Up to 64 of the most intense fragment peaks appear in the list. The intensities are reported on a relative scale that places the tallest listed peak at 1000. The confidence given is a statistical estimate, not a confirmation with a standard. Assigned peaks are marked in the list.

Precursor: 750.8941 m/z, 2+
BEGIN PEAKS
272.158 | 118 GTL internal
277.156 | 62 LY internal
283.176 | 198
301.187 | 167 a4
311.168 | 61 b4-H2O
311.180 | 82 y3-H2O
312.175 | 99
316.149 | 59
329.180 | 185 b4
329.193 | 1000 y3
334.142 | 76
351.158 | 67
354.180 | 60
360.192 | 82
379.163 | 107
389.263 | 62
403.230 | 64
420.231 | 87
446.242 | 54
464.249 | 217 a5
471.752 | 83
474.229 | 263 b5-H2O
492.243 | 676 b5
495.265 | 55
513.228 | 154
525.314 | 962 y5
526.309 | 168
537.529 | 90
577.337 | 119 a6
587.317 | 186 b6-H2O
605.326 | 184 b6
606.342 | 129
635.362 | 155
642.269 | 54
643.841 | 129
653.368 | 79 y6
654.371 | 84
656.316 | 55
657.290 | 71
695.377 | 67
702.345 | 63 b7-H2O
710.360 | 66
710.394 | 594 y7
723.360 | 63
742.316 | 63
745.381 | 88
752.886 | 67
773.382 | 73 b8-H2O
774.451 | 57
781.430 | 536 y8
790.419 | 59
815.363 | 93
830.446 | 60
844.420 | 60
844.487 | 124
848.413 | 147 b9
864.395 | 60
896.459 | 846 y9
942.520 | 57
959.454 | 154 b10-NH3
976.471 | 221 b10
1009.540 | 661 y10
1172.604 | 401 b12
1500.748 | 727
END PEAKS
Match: GGTLYIDAGQPVPGR
Confidence: 99%
Molecular formula: C66H105N19O21
Theoretical neutral mass: 1499.7732 Da
Share of listed intensity explained: 67%
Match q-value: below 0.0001
Protein match: Feruloyl-CoA synthetase (CCNA_00395, A0A0H3C4G9)
Position in protein: 271-285
Protein's organism: Caulobacter vibrioides

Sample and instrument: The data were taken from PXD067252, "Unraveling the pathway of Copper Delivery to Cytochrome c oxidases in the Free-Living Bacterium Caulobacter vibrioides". organism=Caulobacter vibrioides NA1000. Cleavage enzyme: trypsin. What were the spectra measured on? timsTOF Pro.